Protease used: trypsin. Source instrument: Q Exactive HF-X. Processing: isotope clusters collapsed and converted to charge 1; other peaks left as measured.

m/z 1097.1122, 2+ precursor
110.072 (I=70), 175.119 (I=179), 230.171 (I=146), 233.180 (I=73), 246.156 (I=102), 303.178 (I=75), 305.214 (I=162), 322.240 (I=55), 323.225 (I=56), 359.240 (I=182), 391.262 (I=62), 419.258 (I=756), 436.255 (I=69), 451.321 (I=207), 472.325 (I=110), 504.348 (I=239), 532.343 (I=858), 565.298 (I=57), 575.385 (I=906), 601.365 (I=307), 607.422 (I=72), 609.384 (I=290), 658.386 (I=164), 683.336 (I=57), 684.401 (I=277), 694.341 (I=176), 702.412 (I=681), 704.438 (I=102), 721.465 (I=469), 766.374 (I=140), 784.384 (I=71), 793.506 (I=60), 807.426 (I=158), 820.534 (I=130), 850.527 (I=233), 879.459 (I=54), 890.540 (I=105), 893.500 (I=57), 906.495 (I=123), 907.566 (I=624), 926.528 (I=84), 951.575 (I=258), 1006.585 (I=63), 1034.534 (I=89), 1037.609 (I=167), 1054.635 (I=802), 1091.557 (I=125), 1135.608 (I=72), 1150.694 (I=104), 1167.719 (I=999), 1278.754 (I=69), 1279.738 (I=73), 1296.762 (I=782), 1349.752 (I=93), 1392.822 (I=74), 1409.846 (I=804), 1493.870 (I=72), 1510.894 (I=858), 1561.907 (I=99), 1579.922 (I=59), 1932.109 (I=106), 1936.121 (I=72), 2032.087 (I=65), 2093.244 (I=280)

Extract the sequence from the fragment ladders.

Given a precursor m/z of 1097.1122 and a charge of 2+, the neutral mass equals 2192.210 Da.

y series, C-terminal end first, starting from the mass of water plus a proton (19.018):
y1 451.321: +432.303 = K(+304.21)
y2 607.422: +156.101 = R
y3 721.465: +114.043 = N
y4 820.534: +99.069 = V
y5 907.566: +87.032 = S
y6 1054.635: +147.069 = F
y7 1167.719: +113.084 = L/I
y8 1296.762: +129.043 = E
y9 1409.846: +113.084 = L/I
y10 1510.894: +101.048 = T
Going from the last y ion to the whole peptide (MH+): 682.32 = residues not identified by this step

With a proton (1.007) as the starting point, the b ladder from the N-terminus reads:
b1 419.258: +418.251 = N with the terminal +304.21
b2 532.343: +113.085 = L/I
b3 683.336: +150.993 = C(+47.98)
b4 784.384: +101.048 = T

Assigned peptide [+304.2071]-NLC[+47.9847]TLELFSVNRK[+304.2071], theoretical mass 2192.212 Da. These steps cannot tell L from I.

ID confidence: 0.90
Ion assignments: 305.214 [intact tag]; 391.262 [a1+]; 419.258 [b1+]; 451.321 [y1+]; 504.348 [a2+]; 532.343 [b2+]; 607.422 [y2+]; 683.336 [b3+]; 704.438 [y3-NH3+]; 721.465 [y3+]; 766.374 [b4-H2O+]; 784.384 [b4+]; 820.534 [y4+]; 879.459 [b5-H2O+]; 890.540 [y5-NH3+]; 907.566 [y5+]; 1037.609 [y6-NH3+]; 1054.635 [y6+]; 1150.694 [y7-NH3+]; 1167.719 [y7+]; 1278.754 [y8-H2O+]; 1279.738 [y8-NH3+]; 1296.762 [y8+]; 1392.822 [y9-NH3+]; 1409.846 [y9+]; 1493.870 [y10-NH3+]; 1510.894 [y10+]